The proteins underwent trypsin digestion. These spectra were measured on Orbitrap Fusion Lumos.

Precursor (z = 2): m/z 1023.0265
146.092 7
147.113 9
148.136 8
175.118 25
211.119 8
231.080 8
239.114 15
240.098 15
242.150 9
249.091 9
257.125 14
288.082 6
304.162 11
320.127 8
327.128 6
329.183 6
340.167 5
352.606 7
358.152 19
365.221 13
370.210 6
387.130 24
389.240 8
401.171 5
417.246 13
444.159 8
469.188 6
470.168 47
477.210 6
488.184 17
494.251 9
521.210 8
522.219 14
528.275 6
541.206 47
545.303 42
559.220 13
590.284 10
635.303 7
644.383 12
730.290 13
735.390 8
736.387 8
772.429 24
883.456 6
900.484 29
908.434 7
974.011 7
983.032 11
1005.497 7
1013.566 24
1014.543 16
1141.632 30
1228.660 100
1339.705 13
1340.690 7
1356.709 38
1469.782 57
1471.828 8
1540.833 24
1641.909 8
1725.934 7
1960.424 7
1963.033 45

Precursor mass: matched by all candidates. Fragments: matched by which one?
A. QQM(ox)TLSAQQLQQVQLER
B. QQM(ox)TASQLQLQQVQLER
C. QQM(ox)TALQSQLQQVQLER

Best fit: C
Totals of matched b and y ions: 12 for A, 13 for B and 15 for C.

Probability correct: 99%
Annotation: 1228.660 y10, 1469.782 y12, 545.303 y4, 1356.709 y11, 1141.632 y9, 900.484 y7, 175.118 y1, 387.130 b3-NH3, 1540.833 y13, 1013.566 y8, 772.429 y6, 488.184 b4-NH3, 239.114 b2-H2O, 240.098 b2-NH3, 257.125 b2, 417.246 y3, 559.220 b5-NH3, 1339.705 y11-NH3, 644.383 y5, 304.162 y2, 249.091 internal M(ox)T, 242.150 internal LQ, 1641.909 y14, 231.080 internal M(ox)T-H2O, 320.127 internal M(ox)TA, 329.183 internal LQS, 883.456 y7-NH3, 528.275 y4-NH3, 370.210 internal QLQ